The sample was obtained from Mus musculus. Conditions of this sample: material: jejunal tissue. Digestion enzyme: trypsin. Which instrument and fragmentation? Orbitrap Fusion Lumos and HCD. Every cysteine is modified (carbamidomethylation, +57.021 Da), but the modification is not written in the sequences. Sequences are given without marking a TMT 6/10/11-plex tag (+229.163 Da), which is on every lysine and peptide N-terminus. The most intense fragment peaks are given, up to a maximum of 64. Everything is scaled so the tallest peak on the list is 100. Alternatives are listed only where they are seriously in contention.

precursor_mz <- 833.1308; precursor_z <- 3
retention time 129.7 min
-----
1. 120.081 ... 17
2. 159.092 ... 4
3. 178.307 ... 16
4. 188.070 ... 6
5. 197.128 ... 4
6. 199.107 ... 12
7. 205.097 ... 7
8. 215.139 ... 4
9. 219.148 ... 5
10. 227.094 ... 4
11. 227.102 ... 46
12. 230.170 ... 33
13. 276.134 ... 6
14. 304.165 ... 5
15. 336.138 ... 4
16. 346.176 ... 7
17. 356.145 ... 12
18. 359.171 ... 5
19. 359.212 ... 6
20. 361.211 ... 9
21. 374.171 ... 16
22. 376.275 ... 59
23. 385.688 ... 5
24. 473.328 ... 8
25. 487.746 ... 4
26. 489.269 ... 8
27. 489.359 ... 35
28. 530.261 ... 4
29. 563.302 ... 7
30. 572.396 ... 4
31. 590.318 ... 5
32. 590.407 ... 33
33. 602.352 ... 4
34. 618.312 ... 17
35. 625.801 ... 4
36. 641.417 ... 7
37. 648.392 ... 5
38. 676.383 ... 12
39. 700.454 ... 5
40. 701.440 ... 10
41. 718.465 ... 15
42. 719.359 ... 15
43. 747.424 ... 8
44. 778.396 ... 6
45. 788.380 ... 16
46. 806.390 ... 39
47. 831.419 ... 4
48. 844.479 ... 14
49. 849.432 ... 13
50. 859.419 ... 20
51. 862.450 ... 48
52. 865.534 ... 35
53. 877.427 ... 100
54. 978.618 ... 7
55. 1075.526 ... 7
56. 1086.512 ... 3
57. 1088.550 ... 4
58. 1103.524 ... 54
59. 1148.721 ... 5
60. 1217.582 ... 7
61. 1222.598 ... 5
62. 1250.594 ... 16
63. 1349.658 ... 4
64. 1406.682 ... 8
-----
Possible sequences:
  MQETSAPEFVGLIFQTLK, very high, 99%
Theoretical neutral mass: 2496.3704 Da; Precursor mass error: +0.1 ppm; Cleavages seen: 16 of 17; Order not fixed by the main ion series: P7-E8
Interpreted peaks:
mz,ion
120.081,imm(F)
197.128,internal TL-H2O
199.107,internal PE-CO
215.139,internal TL
227.102,internal PE
230.170,cleaved tag
276.134,internal FQ
304.165,internal FVG
361.211,b1
374.171,internal PEF
376.275,y1
489.269,b2
489.359,y2
530.261,internal PEFVG
572.396,y3-H2O
590.318,a3
590.407,y3
618.312,b3
700.454,y4-H2O
701.440,y4-NH3
718.465,y4
719.359,b4
778.396,a5
788.380,b5-H2O
806.390,b5
849.432,a6
859.419,b6-H2O
865.534,y5
877.427,b6
978.618,y6
1075.526,a8
1103.524,b8
1148.721,y8
1222.598,a9
1250.594,b9
1349.658,b10
1406.682,b11